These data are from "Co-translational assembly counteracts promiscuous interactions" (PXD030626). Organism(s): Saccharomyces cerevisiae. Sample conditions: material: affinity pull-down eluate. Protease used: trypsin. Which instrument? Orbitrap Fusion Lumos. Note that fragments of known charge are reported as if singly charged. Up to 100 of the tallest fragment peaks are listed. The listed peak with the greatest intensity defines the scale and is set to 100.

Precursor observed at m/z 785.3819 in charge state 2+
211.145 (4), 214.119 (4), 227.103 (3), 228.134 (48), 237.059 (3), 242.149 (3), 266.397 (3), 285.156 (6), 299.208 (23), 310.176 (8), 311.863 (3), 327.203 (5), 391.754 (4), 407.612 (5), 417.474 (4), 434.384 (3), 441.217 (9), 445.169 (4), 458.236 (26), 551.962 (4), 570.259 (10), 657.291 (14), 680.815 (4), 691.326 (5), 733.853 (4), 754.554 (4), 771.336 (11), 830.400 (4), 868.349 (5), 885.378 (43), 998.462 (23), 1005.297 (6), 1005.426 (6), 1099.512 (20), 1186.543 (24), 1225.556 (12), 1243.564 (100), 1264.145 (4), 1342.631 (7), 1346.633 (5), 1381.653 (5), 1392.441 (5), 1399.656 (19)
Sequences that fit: {"AVGVGSTLNNSEMYK": "99%"}
Modifications: none
Formula: C66H108N18O24S
Error: -0.8 ppm
Protein's organism: Saccharomyces cerevisiae
Precursor neutral mass: 1568.749 Da
Order not shown by the fragments: A1-V2, Y14-K15
Peaks accounted for: 1243.564 -> y_11 | 228.134 -> b_3 | 885.378 -> y_7 | 1186.543 -> y_10 | 299.208 -> a_4 | 998.462 -> y_8 | 1099.512 -> y_9 | 1399.656 -> y_13 | 657.291 -> y_5 | 1225.556 -> y_11-18 | 771.336 -> y_6 | 570.259 -> y_4 | 441.217 -> y_3 | 310.176 -> y_2 | 1342.631 -> y_12 | 868.349 -> y_7-17 | 691.326 -> y_13-18^2 | 327.203 -> b_4 | 1381.653 -> y_13-18 | 214.119 -> internal GVG | 445.169 -> internal NNSE